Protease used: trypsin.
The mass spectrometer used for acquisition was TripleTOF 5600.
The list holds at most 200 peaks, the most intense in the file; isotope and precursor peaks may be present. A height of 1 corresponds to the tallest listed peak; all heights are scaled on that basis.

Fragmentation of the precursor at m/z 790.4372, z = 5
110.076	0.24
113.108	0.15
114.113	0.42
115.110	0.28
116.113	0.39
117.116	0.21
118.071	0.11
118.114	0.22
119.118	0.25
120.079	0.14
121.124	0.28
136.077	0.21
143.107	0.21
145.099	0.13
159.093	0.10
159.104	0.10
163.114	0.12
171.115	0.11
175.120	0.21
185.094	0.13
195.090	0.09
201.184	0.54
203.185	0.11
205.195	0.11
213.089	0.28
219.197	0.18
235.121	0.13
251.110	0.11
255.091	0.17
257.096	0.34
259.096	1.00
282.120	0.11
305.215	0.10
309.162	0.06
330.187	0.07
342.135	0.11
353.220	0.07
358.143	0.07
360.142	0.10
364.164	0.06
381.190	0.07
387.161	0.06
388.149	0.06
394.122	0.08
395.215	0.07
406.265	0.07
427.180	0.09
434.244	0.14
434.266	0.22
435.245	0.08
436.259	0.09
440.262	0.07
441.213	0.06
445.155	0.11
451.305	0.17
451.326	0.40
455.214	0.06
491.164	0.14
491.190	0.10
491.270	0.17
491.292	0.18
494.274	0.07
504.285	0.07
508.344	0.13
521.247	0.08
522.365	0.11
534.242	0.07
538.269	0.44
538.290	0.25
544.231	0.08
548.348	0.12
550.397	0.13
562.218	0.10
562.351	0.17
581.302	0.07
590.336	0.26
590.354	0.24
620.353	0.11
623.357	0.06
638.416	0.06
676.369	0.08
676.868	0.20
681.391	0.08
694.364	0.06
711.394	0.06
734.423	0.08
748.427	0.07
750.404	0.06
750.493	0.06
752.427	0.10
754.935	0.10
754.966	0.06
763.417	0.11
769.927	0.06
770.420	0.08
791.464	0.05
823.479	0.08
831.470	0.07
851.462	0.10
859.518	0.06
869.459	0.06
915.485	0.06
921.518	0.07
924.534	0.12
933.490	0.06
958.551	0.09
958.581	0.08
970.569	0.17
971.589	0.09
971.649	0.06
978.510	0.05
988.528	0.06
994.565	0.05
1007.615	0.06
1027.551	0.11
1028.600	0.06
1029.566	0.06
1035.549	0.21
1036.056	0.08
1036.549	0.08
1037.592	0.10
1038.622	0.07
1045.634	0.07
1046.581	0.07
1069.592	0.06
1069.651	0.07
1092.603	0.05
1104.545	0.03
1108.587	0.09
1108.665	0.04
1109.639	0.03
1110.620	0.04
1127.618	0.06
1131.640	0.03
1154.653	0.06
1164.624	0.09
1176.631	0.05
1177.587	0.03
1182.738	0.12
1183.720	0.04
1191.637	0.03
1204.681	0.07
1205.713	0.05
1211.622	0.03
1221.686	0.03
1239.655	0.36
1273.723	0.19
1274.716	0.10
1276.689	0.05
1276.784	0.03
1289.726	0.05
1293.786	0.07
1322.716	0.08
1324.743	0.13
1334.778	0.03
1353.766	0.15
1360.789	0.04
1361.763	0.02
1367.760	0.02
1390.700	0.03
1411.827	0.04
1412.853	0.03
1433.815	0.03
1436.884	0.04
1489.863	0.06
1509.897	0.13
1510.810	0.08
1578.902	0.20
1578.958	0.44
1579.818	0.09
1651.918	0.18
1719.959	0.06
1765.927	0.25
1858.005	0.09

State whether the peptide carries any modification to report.
Yes. Modification list: an iTRAQ 8-plex tag on the N-terminus and an iTRAQ 8-plex tag on K26.

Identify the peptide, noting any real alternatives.
- [iTRAQ8plex]-EGVPTAVSHGLWLNIPDYDAPTQLVK[iTRAQ8plex]PHER, 0.99

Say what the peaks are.
113.108 (reporter); 114.113 (reporter); 115.110 (reporter); 116.113 (reporter); 117.116 (reporter); 118.114 (reporter); 119.118 (reporter); 136.077 (imm. Y); 159.093 (imm. W); 175.120 (y1); 282.120 (internal SHG); 394.122 (internal DYD); 406.265 (a1); 441.213 (y3); 491.270 (b2); 521.247 (y4-17); 538.269 (y4); 562.351 (a3); 590.354 (b3); 676.868 (b11^2); 754.935 (y10^2); 769.927 (b12^2); 770.420 (b5-18); 958.551 (b7); 970.569 (y5); 978.510 (y14-17^2); 988.528 (b16^2); 1027.551 (b8-18); 1035.549 (y15^2); 1036.056 (y15^2 isotope); 1036.549 (y15^2 2nd isotope); 1069.651 (y6); 1164.624 (b9-18); 1182.738 (y7); 1211.622 (b20-18^2); 1239.655 (b10); 1411.827 (y9); 1651.918 (b13); 1765.927 (b14); 1858.005 (y13)

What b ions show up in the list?
b2, b3, b7, b10, b11, b12, b13, b14 and b16.

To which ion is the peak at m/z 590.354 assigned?
The peak at m/z 590.354 is assigned to b3, which represents the first 3 residues (EGV), charge 1+.

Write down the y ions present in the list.
y1, y3, y4, y5, y6, y7, y9, y10, y13 and y15.

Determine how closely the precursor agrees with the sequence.
That is an error of +8.6 ppm, since the calculated m/z is 790.4304.